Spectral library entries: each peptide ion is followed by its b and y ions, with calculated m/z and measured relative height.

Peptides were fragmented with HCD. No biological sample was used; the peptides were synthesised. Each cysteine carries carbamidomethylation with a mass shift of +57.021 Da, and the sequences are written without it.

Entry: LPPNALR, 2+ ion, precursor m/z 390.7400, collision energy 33
667.389 → 5 y6
570.336 → 100 y5
473.283 → 12 y4
359.240 → 2 y3
334.198 → 29 y6++
288.203 → 2 y2
285.672 → 14 y5++
211.144 → 5 b2
175.119 → 17 y1

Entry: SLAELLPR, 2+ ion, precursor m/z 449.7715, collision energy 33
811.504 → 2 y7
698.420 → 100 y6
627.382 → 33 y5
627.371 → 33 b6
498.340 → 40 y4
401.203 → 2 b4
385.256 → 14 y3
272.172 → 17 y2
272.160 → 3 b3
201.123 → 35 b2
175.119 → 30 y1

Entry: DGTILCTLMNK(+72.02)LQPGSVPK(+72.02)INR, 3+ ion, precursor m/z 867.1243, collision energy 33
1594.891 → 1 y13
1480.848 → 1 y12
1280.732 → 4 y11
1167.648 → 12 y10
1039.589 → 100 y9
942.537 → 10 y8
885.515 → 6 y7
798.483 → 5 y6
699.415 → 43 y5
602.362 → 1 y4
520.298 → 9 y9++
500.271 → 4 b5
443.261 → 1 y7++
402.246 → 2 y3
399.745 → 1 y6++
387.187 → 6 b4
350.211 → 7 y5++
289.162 → 3 y2
274.103 → 12 b3
175.119 → 3 y1
173.056 → 1 b2

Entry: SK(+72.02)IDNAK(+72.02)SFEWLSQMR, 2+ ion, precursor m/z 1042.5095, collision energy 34
1683.780 → 20 y13
1454.710 → 13 y11
1383.673 → 26 y10
1183.556 → 35 y9
1096.524 → 20 y8
988.495 → 18 b8
949.456 → 14 y7
820.413 → 17 y6
634.334 → 14 y5
401.239 → 14 b3
288.155 → 42 b2
175.119 → 100 y1

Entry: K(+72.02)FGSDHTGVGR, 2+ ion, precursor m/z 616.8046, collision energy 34
1058.490 → 1 b10
1032.486 → 37 y10
1001.469 → 4 b9
902.400 → 2 b8
885.417 → 100 y9
845.379 → 2 b7
828.396 → 15 y8
744.331 → 4 b6
741.364 → 11 y7
626.337 → 41 y6
607.272 → 3 b5
516.747 → 21 y10++
489.278 → 22 y5
443.212 → 19 y9++
414.702 → 3 y8++
405.213 → 9 b3
388.230 → 17 y4
371.186 → 2 y7++
348.192 → 12 b2
331.209 → 4 y3
313.672 → 4 y6++
232.140 → 16 y2
175.119 → 7 y1

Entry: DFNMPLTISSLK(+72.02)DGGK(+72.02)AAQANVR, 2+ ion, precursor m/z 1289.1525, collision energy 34
1645.850 → 31 y15
1471.786 → 12 y13
1358.702 → 15 y12
1158.586 → 20 y11
1043.559 → 31 y10
729.400 → 18 y7
658.363 → 13 y6
587.326 → 12 y5
377.146 → 35 b3
263.103 → 14 b2
175.119 → 100 y1

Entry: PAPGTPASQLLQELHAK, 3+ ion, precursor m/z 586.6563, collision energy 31
1334.743 → 6 y12
1237.690 → 2 y11
1166.653 → 4 y10
1079.621 → 4 y9
951.562 → 11 y8
838.478 → 28 y7
807.400 → 13 b9
795.436 → 15 y15++
746.910 → 5 y14++
725.394 → 36 y6
718.399 → 6 y13++
679.341 → 1 b8
667.875 → 26 y12++
619.349 → 34 y11++
597.336 → 8 y5
592.309 → 8 b7
583.830 → 9 y10++
521.272 → 6 b6
468.293 → 13 y4
424.219 → 32 b5
419.743 → 4 y7++
363.201 → 5 y6++
323.171 → 3 b4
299.171 → 2 y5++
266.150 → 1 b3
218.150 → 12 y2
169.097 → 55 b2
147.113 → 100 y1

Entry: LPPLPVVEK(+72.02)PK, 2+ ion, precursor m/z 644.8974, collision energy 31
1175.703 → 1 y10
1078.651 → 66 y9
981.598 → 3 y8
868.514 → 49 y7
771.461 → 1 y6
716.471 → 1 b7
672.393 → 8 y5
617.402 → 1 b6
588.355 → 100 y10++
573.324 → 6 y4
539.829 → 1 y9++
491.303 → 3 y8++
444.282 → 11 y3
434.761 → 12 y7++
421.281 → 10 b4
308.197 → 35 b3
244.166 → 14 y2
211.144 → 42 b2
147.113 → 16 y1

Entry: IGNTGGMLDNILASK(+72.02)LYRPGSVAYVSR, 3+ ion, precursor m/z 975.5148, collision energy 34
1406.227 → 7 y26++
1320.694 → 37 y24++
1270.646 → 91 b13
1270.171 → 43 y23++
1241.660 → 25 y22++
1213.149 → 15 y21++
1147.629 → 44 y20++
1091.596 → 100 y10
1091.087 → 45 y19++
1033.573 → 49 y18++
935.495 → 21 y9
920.010 → 48 y16++
863.468 → 30 y15++
827.949 → 16 y14++
784.433 → 3 y13++
684.375 → 5 y12++
627.833 → 3 y11++
546.301 → 6 y10++
500.246 → 2 b6
468.251 → 3 y9++
386.203 → 5 b4
361.219 → 3 y3
285.156 → 10 b3
175.119 → 18 y1
171.113 → 11 b2

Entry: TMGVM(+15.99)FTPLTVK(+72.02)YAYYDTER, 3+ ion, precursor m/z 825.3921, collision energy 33
1379.648 → 10 y10
1280.579 → 41 y9
1194.590 → 9 b11
1095.521 → 11 b10
1080.463 → 100 y8
994.474 → 5 b9
917.400 → 72 y7
846.363 → 58 y6
797.393 → 13 y12++
784.337 → 16 b7
683.299 → 39 y5
683.289 → 39 b6
536.221 → 6 b5
520.236 → 19 y4
405.209 → 38 y3
389.185 → 6 b4
290.117 → 8 b3
233.095 → 8 b2
175.119 → 38 y1

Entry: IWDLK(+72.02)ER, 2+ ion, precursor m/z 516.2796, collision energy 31
918.468 → 45 y6
732.389 → 100 y5
728.398 → 1 b5
617.362 → 27 y4
528.282 → 1 b4
504.278 → 10 y3
459.738 → 2 y6++
415.198 → 6 b3
304.162 → 6 y2
300.171 → 14 b2
175.119 → 10 y1

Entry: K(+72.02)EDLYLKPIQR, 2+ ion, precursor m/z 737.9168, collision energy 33
1274.710 → 12 y10
1145.668 → 40 y9
1059.572 → 7 b8
1030.641 → 17 y8
917.557 → 58 y7
834.424 → 5 b6
754.493 → 53 y6
721.340 → 7 b5
641.409 → 48 y5
637.859 → 4 y10++
573.338 → 10 y9++
558.277 → 19 b4
530.290 → 13 b8++
515.824 → 5 y8++
513.314 → 100 y4
459.282 → 5 y7++
445.193 → 68 b3
416.262 → 1 y3
330.166 → 22 b2
303.178 → 10 y2
175.119 → 44 y1